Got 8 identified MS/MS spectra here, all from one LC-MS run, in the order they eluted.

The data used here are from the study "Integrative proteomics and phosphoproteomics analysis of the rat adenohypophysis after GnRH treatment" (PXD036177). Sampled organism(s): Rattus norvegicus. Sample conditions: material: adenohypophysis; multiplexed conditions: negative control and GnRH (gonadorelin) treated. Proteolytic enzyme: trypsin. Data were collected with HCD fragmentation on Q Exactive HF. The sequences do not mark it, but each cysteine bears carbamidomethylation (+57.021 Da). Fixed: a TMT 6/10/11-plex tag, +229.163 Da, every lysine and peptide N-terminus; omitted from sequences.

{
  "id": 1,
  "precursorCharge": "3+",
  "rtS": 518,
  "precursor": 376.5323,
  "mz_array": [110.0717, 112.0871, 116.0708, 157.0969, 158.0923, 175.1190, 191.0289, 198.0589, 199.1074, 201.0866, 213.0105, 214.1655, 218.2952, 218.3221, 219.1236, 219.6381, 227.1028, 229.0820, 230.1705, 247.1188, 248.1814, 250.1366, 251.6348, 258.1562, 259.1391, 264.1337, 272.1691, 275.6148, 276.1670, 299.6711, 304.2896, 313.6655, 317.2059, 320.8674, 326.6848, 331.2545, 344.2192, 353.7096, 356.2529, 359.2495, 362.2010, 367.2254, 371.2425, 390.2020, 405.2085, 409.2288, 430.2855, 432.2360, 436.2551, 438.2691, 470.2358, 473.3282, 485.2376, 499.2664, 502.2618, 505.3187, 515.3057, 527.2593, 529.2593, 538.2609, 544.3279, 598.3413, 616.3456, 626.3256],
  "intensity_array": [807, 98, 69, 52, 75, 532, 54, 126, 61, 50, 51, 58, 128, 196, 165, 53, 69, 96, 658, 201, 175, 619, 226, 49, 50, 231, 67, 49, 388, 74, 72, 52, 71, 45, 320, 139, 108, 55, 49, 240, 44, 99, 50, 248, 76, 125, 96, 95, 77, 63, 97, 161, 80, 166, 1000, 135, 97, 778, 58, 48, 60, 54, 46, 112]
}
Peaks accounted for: {"y1 +R": 175.1190, "y2 +T": 276.1670, "y3 +E": 405.2085, "y4 +P": 502.2618, "y4^2+": 251.6348, "b1 +C": 390.2020, "b2 +H": 527.2593, "b2^2+": 264.1337, "b3 +V": 626.3256, "b3^2+": 313.6655, "y1-NH3": 158.0923, "y2-H2O": 258.1562, "y2-NH3": 259.1391, "y4-NH3": 485.2376, "a2": 499.2664, "internal-PE-CO": 199.1074, "internal-PE": 227.1028, "immonium H": 110.0717, "immonium R-NH3": 112.0871, "whole tag": 230.1705}
Possible peptides:
* CHVPETR (prob. 99%)
Mass error: -0.5 ppm

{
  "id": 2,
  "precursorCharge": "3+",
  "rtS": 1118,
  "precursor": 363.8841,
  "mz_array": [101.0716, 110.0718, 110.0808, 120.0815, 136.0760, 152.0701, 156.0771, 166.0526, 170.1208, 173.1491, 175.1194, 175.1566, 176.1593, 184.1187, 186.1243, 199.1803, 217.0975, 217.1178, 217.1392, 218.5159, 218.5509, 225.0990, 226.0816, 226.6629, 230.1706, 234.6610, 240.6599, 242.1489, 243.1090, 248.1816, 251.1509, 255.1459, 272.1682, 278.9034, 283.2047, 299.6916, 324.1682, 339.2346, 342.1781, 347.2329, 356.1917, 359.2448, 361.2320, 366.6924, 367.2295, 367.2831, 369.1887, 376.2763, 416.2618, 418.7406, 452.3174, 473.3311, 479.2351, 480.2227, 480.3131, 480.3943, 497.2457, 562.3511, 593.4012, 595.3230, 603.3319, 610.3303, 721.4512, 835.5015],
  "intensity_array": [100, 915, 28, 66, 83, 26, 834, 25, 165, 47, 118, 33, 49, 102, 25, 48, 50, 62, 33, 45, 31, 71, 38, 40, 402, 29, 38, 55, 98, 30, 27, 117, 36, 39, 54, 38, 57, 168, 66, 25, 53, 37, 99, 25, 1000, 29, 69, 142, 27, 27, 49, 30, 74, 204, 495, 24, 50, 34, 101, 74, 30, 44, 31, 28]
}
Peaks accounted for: {"y1 +H": 156.0771, "y2 +V": 255.1459, "y3 +N": 369.1887, "y4 +Q": 497.2457, "y5 +L": 610.3303, "b1 +H": 367.2295, "b1^2+": 184.1187, "b2 +L": 480.3131, "b2^2+": 240.6599, "b3 +L": 593.4012, "b4 +Q": 721.4512, "b4^2+": 361.2320, "b5 +N": 835.5015, "y4-H2O": 479.2351, "y4-NH3": 480.2227, "a1": 339.2346, "a2": 452.3174, "internal-LQ": 242.1489, "internal-QN": 243.1090, "internal-QNV": 342.1781, "internal-LQN": 356.1917, "immonium Q": 101.0716, "immonium H": 110.0718, "whole tag": 230.1706}
Possible peptides:
* HLLQNVH (prob. 99%)
Mass error: +1.0 ppm

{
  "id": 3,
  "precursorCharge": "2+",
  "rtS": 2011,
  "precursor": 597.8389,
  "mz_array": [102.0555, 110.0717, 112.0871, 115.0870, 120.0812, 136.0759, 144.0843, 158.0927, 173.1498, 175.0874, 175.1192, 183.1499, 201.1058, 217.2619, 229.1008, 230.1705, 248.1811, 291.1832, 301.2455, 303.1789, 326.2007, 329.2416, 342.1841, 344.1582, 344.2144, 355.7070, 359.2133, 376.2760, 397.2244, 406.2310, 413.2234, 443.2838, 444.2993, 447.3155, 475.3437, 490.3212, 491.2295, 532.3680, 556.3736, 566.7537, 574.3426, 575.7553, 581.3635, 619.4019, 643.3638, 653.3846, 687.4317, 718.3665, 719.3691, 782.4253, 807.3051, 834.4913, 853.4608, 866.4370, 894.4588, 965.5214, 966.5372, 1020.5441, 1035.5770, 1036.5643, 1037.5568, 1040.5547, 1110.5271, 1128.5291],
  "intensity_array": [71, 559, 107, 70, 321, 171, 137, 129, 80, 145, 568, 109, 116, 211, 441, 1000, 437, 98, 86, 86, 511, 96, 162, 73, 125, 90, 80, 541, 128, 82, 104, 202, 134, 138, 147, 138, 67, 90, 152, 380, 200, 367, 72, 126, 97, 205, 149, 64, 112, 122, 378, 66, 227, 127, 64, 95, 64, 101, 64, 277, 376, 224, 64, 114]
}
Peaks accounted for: {"y1 +R": 175.1192, "y8": 866.4370, "b1 +V": 329.2416, "b4 +GST": 574.3426, "b5 +I": 687.4317, "b6 +F": 834.4913, "b8 +GE": 1020.5441, "y1-NH3": 158.0927, "y3-NH3": 344.1582, "y4-NH3": 491.2295, "a1": 301.2455, "immonium E": 102.0555, "immonium R-NH3": 112.0871, "immonium F": 120.0812, "whole tag": 230.1705}
Possible peptides:
* VGSTIFGER (prob. 98%)
Mass error: +2.1 ppm

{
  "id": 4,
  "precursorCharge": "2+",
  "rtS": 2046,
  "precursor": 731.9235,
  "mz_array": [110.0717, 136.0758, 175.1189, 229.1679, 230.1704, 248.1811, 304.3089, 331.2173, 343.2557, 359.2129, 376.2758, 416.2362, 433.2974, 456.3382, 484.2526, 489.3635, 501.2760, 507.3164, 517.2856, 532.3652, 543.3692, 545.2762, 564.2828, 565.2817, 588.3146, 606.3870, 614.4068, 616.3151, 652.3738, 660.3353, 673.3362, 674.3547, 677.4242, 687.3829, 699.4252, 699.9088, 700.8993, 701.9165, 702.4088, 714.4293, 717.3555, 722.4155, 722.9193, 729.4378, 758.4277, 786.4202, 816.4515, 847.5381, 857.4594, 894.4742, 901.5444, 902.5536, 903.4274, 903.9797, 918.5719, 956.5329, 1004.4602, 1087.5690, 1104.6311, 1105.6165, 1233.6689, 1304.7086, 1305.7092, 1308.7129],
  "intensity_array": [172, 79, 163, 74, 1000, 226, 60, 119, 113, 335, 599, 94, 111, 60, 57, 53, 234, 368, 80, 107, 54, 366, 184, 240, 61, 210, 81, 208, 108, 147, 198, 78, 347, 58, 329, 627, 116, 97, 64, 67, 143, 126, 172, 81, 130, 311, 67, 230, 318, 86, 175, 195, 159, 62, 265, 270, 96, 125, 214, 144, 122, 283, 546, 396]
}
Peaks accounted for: {"y1 +K": 376.2758, "y2 +M": 507.3164, "y3 +V": 606.3870, "y4 +A": 677.4242, "y6 +GI": 847.5381, "y7 +A": 918.5719, "y9 +GE": 1104.6311, "b1 +E": 359.2129, "b2 +G": 416.2362, "b3 +E": 545.2762, "b4 +A": 616.3151, "b5 +G": 673.3362, "b6 +I": 786.4202, "b7 +A": 857.4594, "b8 +V": 956.5329, "b9 +M": 1087.5690, "y7-NH3": 901.5444, "a1": 331.2173, "a3": 517.2856, "a6": 758.4277, "precursor-H2O^2+": 722.9193, "whole tag": 230.1704, "y7-NH3 isotope": 902.5536}
Possible peptides:
* EGEAGIAVMK (prob. 99%)
Mass error: +3.9 ppm

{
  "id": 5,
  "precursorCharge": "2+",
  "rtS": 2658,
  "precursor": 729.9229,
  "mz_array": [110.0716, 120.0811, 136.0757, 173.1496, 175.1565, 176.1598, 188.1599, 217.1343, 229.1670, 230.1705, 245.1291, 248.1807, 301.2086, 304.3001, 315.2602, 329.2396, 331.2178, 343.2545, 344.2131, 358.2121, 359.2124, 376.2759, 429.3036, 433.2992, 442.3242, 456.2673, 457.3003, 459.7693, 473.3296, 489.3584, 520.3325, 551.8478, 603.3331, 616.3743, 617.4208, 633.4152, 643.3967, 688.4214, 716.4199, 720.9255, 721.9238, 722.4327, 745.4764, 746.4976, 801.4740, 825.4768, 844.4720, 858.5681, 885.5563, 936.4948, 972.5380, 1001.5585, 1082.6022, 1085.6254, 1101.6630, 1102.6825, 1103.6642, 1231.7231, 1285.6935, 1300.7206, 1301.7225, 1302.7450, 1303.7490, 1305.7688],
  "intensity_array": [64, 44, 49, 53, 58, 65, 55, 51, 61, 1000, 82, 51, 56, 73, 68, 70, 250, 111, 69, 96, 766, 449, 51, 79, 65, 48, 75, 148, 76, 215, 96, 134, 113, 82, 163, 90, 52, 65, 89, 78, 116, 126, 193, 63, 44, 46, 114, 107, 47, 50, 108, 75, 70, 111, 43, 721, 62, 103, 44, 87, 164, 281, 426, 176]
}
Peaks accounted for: {"y1 +K": 376.2759, "y5": 825.4768, "y8 +GSL": 1082.6022, "b7": 936.4948, "b4-H2O": 616.3743, "precursor-H2O^2+": 720.9255, "immonium F": 120.0811, "whole tag": 230.1705}
Possible peptides:
* FGSLTSNFK (prob. 90%)
Mass error: +1.9 ppm

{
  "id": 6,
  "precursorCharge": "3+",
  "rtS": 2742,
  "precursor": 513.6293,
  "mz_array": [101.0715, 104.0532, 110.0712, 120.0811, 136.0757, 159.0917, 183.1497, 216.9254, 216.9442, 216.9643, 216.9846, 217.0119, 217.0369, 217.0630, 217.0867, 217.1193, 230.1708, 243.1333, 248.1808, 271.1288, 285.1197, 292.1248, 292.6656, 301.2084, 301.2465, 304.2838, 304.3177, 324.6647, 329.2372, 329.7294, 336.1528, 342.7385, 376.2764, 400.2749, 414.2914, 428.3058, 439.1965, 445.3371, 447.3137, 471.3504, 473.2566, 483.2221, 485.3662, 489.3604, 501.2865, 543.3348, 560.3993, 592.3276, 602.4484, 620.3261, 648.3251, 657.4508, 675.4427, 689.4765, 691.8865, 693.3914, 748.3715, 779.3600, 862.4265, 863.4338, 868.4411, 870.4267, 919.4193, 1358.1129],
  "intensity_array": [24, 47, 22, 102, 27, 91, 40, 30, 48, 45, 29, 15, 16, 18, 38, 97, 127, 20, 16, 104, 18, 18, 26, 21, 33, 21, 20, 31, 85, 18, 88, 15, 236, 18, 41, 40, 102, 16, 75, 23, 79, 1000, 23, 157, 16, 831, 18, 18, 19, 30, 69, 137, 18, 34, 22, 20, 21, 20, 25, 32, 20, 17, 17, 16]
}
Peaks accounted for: {"y1 +K": 376.2764, "y2 +L": 489.3604, "y3 +L": 602.4484, "y4 +S": 689.4765, "b1 +A": 301.2084, "b3 +AE": 501.2865, "b4 +M[Oxidation]": 648.3251, "b5 +M": 779.3600, "y2-H2O": 471.3504, "b7-H2O": 919.4193, "a4": 620.3261, "immonium M": 104.0532, "whole tag": 230.1708}
Possible peptides:
* AAEM[Oxidation]MASLLK (prob. 90%)
Mass error: +3.1 ppm

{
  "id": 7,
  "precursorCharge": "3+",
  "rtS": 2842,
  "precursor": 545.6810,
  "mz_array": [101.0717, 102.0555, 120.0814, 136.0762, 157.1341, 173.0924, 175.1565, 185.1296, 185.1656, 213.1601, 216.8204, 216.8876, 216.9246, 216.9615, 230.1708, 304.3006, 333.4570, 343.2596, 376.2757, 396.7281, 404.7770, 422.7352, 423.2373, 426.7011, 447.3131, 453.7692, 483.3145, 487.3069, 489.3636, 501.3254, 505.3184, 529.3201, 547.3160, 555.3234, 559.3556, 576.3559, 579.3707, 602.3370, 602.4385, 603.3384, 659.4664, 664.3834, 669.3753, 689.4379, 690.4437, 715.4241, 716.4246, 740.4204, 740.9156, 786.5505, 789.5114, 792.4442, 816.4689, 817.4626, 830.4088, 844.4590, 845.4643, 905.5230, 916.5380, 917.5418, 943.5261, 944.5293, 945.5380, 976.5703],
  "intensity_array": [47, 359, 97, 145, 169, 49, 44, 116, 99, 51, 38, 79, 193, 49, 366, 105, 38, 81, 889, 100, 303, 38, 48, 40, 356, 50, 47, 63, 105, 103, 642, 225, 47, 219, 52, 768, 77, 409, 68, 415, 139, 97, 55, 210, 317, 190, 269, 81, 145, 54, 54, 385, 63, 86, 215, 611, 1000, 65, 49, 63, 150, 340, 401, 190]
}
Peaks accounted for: {"y1 +K": 376.2757, "y2 +A": 447.3131, "y4 +IV": 659.4664, "b1 +I": 343.2596, "b3 +GT": 501.3254, "b4 +Y": 664.3834, "b5 +Q": 792.4442, "b6 +L": 905.5230, "b7 +A": 976.5703, "y8-NH3^2+": 559.3556, "b3-H2O": 483.3145, "immonium Q": 101.0717, "immonium Y": 136.0762, "whole tag": 230.1708}
Possible peptides:
* IGTYQLAIVAK (prob. 99%)
Mass error: +2.4 ppm

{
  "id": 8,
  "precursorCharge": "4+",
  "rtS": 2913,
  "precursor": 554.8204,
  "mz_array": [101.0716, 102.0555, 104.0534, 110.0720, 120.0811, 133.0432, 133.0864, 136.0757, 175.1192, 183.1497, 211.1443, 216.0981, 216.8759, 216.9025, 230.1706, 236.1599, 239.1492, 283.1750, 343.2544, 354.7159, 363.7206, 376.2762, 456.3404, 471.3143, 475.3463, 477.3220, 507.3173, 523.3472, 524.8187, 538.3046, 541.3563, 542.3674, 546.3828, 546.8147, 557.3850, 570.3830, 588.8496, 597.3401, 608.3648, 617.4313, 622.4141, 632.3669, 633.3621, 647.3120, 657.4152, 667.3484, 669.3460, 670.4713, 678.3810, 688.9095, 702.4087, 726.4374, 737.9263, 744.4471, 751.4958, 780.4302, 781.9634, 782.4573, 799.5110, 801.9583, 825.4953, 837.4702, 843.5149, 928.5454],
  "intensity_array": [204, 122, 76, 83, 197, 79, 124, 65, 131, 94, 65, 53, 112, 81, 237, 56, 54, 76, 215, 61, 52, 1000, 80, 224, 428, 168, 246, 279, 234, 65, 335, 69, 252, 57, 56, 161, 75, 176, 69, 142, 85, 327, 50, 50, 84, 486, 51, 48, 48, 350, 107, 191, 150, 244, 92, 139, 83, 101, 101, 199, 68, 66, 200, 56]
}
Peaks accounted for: {"y1 +K": 376.2762, "y2 +M": 507.3173, "y3 +C": 667.3484, "y4 +I": 780.4302, "b1 +I": 343.2544, "b3 +PT": 541.3563, "b5 +PL": 751.4958, "b3-H2O": 523.3472, "immonium Q": 101.0716, "immonium M": 104.0534, "immonium C(cam)": 133.0432, "whole tag": 230.1706}
Possible peptides:
* IPTPLNTSGVQVICMK (prob. 90%)
Mass error: +2.3 ppm
Further peaks fit a co-eluting peptide: LITLEEEMTK (3+), giving b2 456.3404, y2 477.3220, b3 557.3850, y3 608.3648, b4 670.4713, b5 799.5110